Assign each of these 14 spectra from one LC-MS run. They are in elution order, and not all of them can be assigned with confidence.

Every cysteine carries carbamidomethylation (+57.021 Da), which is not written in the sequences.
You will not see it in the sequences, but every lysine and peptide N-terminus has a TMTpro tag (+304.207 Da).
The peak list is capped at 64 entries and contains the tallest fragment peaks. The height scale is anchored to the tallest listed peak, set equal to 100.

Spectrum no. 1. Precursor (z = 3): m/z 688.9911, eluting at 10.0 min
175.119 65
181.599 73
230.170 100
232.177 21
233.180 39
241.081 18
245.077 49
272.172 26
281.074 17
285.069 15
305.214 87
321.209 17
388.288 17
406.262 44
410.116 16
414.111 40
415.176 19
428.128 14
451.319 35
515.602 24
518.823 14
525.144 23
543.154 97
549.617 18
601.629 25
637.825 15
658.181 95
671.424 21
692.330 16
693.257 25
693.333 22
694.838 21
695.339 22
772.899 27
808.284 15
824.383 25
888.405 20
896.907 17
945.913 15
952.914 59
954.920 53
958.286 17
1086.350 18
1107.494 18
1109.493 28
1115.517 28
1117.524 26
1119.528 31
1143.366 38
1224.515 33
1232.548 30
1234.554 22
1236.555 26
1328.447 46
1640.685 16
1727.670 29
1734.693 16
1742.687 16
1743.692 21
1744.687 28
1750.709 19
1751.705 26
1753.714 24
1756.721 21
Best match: KGQGGAGAGDDEEED plus a sodium ion in place of a proton (+21.982 Da), site not determined
Confidence: 90%
Protein's organism: Mus musculus
Peak labels:
y2	285.07
whole tag	305.21
int(EEE(na))	410.12
y3	414.11
b5(2+)	518.82
y4-18	525.14
y4	543.15
y5	658.18
y9	958.29
y11	1086.35
y12	1143.37
y14	1328.45

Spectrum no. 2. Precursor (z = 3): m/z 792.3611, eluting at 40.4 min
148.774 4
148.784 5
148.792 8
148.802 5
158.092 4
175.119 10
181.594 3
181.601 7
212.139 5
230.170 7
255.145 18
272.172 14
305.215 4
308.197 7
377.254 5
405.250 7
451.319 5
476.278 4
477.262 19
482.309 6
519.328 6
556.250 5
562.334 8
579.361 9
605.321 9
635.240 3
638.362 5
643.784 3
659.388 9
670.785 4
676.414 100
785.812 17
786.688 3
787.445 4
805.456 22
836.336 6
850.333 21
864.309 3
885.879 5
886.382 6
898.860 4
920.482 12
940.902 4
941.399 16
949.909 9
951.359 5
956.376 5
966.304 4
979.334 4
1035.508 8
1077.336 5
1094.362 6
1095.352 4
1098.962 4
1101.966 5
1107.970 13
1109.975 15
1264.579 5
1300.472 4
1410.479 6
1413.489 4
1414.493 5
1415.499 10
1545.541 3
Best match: GDQPGASGDNDDDEPPPLPR with a sodium ion in place of a proton (+21.982 Da) (unlocalised)
Confidence: 90%
Protein's organism: Mus musculus
Peak labels:
y1-17	158.09
y1	175.12
y2-17	255.15
y2	272.17
whole tag	305.22
int(PPL)	308.20
int(PPPL)	405.25
b2	477.26
y4	482.31
y5-17	562.33
y5	579.36
b3	605.32
y6-17	659.39
y6	676.41
precursor-17(3+)	786.69
y7-18	787.45
y7	805.46
y17(2+)	885.88
y17(2+)+i	886.38
y8	920.48
y18-18(2+)	940.90
y18-17(2+)	941.40
y18(2+)	949.91
y9	1035.51
y11	1264.58

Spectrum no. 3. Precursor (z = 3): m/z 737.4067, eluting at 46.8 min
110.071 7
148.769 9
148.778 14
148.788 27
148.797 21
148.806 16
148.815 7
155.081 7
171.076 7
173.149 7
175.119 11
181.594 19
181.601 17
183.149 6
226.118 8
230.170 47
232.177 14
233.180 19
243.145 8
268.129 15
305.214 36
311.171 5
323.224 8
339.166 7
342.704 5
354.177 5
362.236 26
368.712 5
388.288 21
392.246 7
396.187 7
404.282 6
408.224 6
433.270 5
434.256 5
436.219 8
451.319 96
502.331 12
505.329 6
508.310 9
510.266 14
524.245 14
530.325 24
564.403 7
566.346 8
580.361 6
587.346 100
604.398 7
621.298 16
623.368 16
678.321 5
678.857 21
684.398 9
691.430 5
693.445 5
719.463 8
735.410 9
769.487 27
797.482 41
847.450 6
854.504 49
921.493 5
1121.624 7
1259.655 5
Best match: GPAGPIGPP(ox)GPAGQP(ox)GDK
Confidence: 70%
Next best: none of these (30%)
Peak labels:
int(GP)	155.08
int(P(ox)G)	171.08
int(PAG)	226.12
int(GPP(ox))	268.13
whole tag	305.21
int(P(ox)GPA)	339.17
int(PAGQ)	354.18
b1	362.24
y4(2+)	368.71
int(P(ox)GPAG)	396.19
int(PP(ox)GPA)	436.22
y1	451.32
a3	502.33
int(P(ox)GPAGQ)	524.25
b3	530.33
y2	566.35
b4	587.35
y3	623.37
y11(2+)	678.86
b5	684.40
a6	769.49
b6	797.48
y5-17	847.45
b7	854.50
y6	921.49
b10	1121.62
y10	1259.66

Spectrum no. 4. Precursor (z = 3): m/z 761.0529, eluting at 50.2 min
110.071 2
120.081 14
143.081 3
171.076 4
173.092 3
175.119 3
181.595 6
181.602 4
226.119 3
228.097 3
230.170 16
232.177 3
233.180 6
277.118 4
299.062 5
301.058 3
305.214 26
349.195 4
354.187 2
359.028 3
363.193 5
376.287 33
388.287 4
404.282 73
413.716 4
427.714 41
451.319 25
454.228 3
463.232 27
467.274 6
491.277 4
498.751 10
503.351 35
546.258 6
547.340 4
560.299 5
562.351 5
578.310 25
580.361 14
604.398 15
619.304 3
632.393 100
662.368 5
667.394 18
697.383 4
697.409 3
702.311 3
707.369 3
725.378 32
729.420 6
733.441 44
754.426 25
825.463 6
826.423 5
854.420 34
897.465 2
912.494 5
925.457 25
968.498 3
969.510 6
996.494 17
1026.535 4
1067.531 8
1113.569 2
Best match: GT(fo)SFEAAATSGGSASSEK
Confidence: 80%
Next best: GTS(fo)FEAAATSGGSASSEK (5%)
Protein's organism: Mus musculus
Peak labels (first sequence):
F immonium	120.08
whole tag	305.21
y1	451.32
b2	491.28
b3-18	560.30
y2-18	562.35
b3	578.31
y2	580.36
y3	667.39
a4	697.38
b4-18	707.37
b4	725.38
y4	754.43
y5	825.46
a5	826.42
b5	854.42
a6	897.47
y6	912.49
b6	925.46
a7	968.50
y7	969.51
b7	996.49
y8	1026.54
b8	1067.53
y9	1113.57

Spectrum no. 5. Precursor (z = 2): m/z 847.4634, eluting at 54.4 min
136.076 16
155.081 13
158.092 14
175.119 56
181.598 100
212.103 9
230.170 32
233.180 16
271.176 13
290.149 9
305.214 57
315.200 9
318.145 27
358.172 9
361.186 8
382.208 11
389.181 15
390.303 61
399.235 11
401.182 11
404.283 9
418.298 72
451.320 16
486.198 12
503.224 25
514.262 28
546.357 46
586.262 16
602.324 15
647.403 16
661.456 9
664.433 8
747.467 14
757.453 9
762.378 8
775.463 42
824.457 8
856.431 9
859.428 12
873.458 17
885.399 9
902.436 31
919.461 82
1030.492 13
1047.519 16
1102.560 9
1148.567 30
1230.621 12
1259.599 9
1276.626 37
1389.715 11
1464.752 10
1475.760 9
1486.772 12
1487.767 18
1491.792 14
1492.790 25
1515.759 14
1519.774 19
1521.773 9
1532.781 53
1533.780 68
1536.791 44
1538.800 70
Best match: IQTQPGYANT(fo)LR
Confidence: 90%
Formula: C68[13C]7H121N19[15N]2O23
Bond coverage: 6 of 11
Protein's organism: Mus musculus
Peak labels:
Y immonium	136.08
int(PG)	155.08
y1-17	158.09
y1	175.12
y2-17	271.18
whole tag	305.21
int(PGY)	318.15
int(QTQ)	358.17
int(PGYA)	389.18
a1	390.30
y3-18	399.24
b1	418.30
int(PGYAN)	503.22
y4-17	514.26
b2	546.36
y5	602.32
b3	647.40
a4	747.47
b4-18	757.45
b4	775.46
y8-17	902.44
y8	919.46
y9-17	1030.49
y9	1047.52
y10	1148.57
y11-17	1259.60
y11	1276.63

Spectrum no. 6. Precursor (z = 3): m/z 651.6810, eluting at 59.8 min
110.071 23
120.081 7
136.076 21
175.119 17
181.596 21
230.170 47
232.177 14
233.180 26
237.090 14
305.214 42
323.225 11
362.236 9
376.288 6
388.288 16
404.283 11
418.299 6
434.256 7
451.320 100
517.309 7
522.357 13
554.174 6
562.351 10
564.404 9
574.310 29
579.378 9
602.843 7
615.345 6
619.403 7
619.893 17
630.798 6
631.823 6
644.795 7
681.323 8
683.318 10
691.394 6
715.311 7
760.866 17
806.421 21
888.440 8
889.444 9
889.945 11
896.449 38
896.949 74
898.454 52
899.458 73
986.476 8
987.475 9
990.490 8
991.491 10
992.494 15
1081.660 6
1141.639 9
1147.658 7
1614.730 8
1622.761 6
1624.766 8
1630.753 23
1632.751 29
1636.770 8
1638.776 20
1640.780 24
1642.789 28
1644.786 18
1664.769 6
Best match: GLSEDTTEETLK plus a sodium ion in place of a proton (+21.982 Da), site not determined
Confidence: 90%
Protein's organism: Mus musculus
Peak labels:
whole tag	305.21
b1	362.24
y1	451.32
b3	562.35
y2	564.40
y7(2+)	574.31
y8(2+)	631.82
b4	691.39
b5	806.42

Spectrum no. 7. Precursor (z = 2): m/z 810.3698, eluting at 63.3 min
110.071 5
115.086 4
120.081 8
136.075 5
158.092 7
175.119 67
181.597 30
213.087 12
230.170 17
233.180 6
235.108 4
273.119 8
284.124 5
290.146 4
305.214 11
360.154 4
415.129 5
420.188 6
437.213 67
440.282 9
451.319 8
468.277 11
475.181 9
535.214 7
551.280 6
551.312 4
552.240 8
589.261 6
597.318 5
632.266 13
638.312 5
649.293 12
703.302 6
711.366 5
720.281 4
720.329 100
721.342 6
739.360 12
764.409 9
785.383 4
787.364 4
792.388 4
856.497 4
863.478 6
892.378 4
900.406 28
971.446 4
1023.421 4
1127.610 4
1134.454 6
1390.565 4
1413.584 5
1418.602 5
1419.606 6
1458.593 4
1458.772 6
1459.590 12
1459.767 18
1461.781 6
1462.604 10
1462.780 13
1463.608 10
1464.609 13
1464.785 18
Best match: YT(fo)MGDAPDFDR
Confidence: 90%
Formula: C64[13C]7H103N15[15N]2O24S
Bond coverage: 10 of 10
Peak labels:
F immonium	120.08
Y immonium	136.08
y1-17	158.09
y1	175.12
int(PD)	213.09
y2-17	273.12
int(DAP)	284.12
y2	290.15
whole tag	305.21
int(PDF)	360.15
y3-17	420.19
y3	437.21
a1	440.28
b1	468.28
int(PDFD)	475.18
y4-17	535.21
y4	552.24
b2	597.32
y5-17	632.27
y5	649.29
y6-17	703.30
y6	720.33
b4	785.38
y8	892.38
b5	900.41
b6	971.45
y9	1023.42
y10-18	1134.45

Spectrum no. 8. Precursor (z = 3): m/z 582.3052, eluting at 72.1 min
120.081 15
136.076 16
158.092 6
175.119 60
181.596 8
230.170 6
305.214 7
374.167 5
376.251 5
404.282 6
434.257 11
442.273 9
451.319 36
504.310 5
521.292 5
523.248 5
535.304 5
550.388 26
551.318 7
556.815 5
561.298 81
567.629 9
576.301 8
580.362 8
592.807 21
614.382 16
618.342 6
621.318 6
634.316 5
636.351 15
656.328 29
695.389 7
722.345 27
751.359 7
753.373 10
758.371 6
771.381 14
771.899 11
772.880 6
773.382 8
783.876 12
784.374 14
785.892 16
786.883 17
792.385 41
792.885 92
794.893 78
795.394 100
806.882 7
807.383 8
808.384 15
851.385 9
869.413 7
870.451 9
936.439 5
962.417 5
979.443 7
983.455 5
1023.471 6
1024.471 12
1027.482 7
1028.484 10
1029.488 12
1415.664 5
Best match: ETTIQGLDGLSER, carrying a sodium ion in place of a proton (+21.982 Da) at an undetermined site
Confidence: 40%
Next best: none of these (60%)
Peak labels:
y1-17	158.09
y1	175.12
whole tag	305.21
y3-17	374.17
b1	434.26
b2	535.30
y5	561.30
precursor-18(3+)	576.30
b3-18	618.34
b3	636.35
y12(2+)	656.33
y8-17	851.39
y9-17	979.44

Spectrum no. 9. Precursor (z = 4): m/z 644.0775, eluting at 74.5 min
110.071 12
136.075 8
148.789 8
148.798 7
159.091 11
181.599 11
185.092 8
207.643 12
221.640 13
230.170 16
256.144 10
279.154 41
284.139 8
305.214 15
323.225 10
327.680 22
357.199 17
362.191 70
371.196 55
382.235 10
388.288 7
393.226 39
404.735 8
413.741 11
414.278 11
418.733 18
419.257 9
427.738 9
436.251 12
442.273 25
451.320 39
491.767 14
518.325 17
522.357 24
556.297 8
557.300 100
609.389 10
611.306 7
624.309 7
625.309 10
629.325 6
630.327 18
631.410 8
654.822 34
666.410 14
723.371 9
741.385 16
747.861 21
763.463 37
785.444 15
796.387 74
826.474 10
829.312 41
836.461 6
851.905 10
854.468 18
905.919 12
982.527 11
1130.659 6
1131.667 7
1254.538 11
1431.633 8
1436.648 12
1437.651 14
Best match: HDPSLQPWSASYDPGSAK with a sodium ion in place of a proton (+21.982 Da) (unlocalised)
Confidence: 90%
Protein's organism: Mus musculus
Peak labels:
H immonium	110.07
Y immonium	136.08
W immonium	159.09
int(PS)	185.09
b1(2+)	221.64
int(PW-28)	256.14
b2(2+)	279.15
int(PW)	284.14
whole tag	305.21
b3(2+)	327.68
b4-18(2+)	362.19
b4(2+)	371.20
y5(2+)	382.24
a1	414.28
b5-18(2+)	418.73
b5(2+)	427.74
b1	442.27
y1	451.32
b6(2+)	491.77
y2	522.36
b2	557.30
y3	609.39
y9(2+)	611.31
y10(2+)	654.82
y4	666.41
b4-18	723.37
b4	741.39
y11(2+)	747.86
y5	763.46
y12(2+)	796.39
a5	826.47
b5-18	836.46
y13-17(2+)	851.91
b5	854.47
b13(2+)	905.92
b6	982.53

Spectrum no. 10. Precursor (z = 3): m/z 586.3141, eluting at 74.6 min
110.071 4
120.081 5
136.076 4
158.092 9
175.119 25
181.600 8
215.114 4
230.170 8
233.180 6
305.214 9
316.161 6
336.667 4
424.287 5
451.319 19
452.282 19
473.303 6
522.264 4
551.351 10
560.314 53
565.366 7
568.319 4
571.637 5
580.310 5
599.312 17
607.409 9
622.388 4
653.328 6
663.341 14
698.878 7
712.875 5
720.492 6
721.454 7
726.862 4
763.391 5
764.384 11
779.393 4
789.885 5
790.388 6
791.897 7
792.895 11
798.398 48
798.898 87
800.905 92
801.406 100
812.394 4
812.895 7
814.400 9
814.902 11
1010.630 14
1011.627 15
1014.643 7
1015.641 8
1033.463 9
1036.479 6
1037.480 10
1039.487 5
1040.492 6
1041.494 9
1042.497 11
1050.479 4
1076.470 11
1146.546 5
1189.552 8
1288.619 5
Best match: FVIGGPQGDAGVTGR, carrying a sodium ion in place of a proton (+21.982 Da) at an undetermined site
Confidence: 40%
Next best: none of these (60%)
Peak labels:
F immonium	120.08
y1-17	158.09
y1	175.12
y2-17	215.11
whole tag	305.21
y3-17	316.16
a1	424.29
b1	452.28
b2	551.35
y6	560.31
precursor-18(3+)	580.31
y14(2+)	653.33
b4	721.45
y11	1036.48
y12-17	1076.47
y13-17	1189.55
y14-17	1288.62

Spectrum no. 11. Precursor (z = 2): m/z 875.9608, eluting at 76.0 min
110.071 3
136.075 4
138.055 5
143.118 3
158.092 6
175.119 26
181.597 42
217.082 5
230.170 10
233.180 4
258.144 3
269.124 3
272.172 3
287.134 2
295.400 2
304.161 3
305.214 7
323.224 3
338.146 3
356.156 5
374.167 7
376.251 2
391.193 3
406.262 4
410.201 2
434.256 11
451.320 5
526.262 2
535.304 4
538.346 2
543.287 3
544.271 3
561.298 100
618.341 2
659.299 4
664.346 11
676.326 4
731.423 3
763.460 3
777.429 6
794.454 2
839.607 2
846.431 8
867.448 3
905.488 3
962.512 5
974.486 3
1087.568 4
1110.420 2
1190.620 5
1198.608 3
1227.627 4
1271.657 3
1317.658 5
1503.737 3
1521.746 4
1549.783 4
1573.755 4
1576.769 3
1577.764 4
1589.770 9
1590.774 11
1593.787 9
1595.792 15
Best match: ETT(fo)IQGLDGLSER
Confidence: 90%
Formula: C67[13C]7H124N18[15N]2O28
Bond coverage: 11 of 12
Protein's organism: Mus musculus
Peak labels:
y1-17	158.09
y1	175.12
int(SE)	217.08
int(GLS)	258.14
y2-17	287.13
y2	304.16
whole tag	305.21
y3-17	374.17
y3	391.19
a1	406.26
b1	434.26
b2	535.30
y5-18	543.29
y5-17	544.27
y5	561.30
y6-17	659.30
b3	664.35
y6	676.33
b4	777.43
y8	846.43
precursor-17(2+)	867.45
b5	905.49
b6	962.51
y9	974.49
y10	1087.57
b8	1190.62
y11-18	1198.61
y12	1317.66

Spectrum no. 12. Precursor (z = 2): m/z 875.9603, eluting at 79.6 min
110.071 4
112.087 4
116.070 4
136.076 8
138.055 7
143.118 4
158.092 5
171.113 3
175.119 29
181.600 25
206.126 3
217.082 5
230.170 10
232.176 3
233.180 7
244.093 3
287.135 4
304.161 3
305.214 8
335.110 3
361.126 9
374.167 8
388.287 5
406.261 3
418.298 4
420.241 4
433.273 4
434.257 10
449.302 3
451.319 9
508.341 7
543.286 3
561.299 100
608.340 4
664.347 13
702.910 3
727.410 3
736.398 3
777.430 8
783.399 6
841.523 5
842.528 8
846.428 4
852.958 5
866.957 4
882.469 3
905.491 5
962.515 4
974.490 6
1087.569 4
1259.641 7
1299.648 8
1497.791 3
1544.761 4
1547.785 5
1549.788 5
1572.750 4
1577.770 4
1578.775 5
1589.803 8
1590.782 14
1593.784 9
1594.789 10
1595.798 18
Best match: ET(fo)TIQGLDGLSER
Confidence: 45%
Next best: ETT(fo)IQGLDGLSER (45%)
Protein's organism: Mus musculus
Peak labels (first sequence):
R-17 immonium	112.09
int(GL-28)	143.12
y1-17	158.09
int(GL)	171.11
y1	175.12
int(SE)	217.08
y2-17	287.14
y2	304.16
whole tag	305.21
y3-17	374.17
a1	406.26
b1	434.26
y5-18	543.29
y5	561.30
b3	664.35
b4	777.43
y8	846.43
precursor-18(2+)	866.96
b5	905.49
b6	962.52
y9	974.49
y10	1087.57
y12-18	1299.65

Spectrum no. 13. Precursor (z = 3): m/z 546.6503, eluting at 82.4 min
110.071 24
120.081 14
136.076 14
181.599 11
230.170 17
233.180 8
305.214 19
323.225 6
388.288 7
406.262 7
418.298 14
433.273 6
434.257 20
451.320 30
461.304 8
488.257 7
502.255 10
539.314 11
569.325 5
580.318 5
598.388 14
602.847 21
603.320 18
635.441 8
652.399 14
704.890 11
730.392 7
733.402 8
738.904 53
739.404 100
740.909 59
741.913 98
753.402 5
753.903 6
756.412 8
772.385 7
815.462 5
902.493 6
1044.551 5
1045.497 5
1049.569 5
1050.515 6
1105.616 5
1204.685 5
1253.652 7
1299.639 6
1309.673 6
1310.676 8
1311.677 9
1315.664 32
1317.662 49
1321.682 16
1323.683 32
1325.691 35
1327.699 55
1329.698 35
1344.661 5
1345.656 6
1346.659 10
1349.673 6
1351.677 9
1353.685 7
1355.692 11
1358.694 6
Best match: SFLYSHFK as its M+1 isotope
Confidence: 85%
Next best: none of these (15%)
Formula: C67[13C]14H119N13[15N]4O18
Bond coverage: 6 of 7
Peak labels:
H immonium	110.07
F immonium	120.08
Y immonium	136.08
whole tag	305.21
y1	451.32
b2	539.31
y2	598.39
b3	652.40
b4	815.46
b5	902.49

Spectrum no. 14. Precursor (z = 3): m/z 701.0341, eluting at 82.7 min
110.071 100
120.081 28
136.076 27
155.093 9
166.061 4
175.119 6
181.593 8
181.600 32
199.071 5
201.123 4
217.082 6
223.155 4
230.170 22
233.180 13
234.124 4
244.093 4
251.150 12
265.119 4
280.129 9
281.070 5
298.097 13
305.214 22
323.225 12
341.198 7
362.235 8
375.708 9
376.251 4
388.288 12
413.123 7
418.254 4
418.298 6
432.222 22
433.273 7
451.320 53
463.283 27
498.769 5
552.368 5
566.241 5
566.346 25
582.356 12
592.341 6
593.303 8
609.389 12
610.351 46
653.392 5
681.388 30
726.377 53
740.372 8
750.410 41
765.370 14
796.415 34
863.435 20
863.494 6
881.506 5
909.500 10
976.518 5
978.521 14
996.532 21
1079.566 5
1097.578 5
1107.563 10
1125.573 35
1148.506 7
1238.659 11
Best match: GTFASLS(fo)ELHCDK
Confidence: 65%
Next best: GTFAS(fo)LSELHCDK (25%)
Peak labels (first sequence):
H immonium	110.07
F immonium	120.08
int(SL)	201.12
int(LH-28)	223.16
int(LH)	251.15
int(HC)	298.10
whole tag	305.21
b1	362.24
int(HCD)	413.12
y4(2+)	432.22
y1	451.32
b2	463.28
y2	566.35
a3	582.36
b3-18	592.34
b3	610.35
a4	653.39
b4	681.39
y3	726.38
b5-18	750.41
y4	863.44
b6-18	863.49
b6	881.51
y5	976.52
b7-18	978.52
b7	996.53
a8	1097.58
b8-18	1107.56
b8	1125.57
b9	1238.66

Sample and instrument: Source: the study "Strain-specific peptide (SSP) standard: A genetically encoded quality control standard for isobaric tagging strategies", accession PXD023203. Sample origin: Mus musculus. Sample conditions: material: liver; mixed channels: liver from 8 mouse strains (129S1/SvImJ, A/J, C57BL/6J, CAST/EiJ, NOD/ShiLtJ, NZO/HlLtJ, PWK/PhJ, WSB/EiJ). Protease: trypsin. MS/MS on Orbitrap Eclipse, fragmentation by HCD.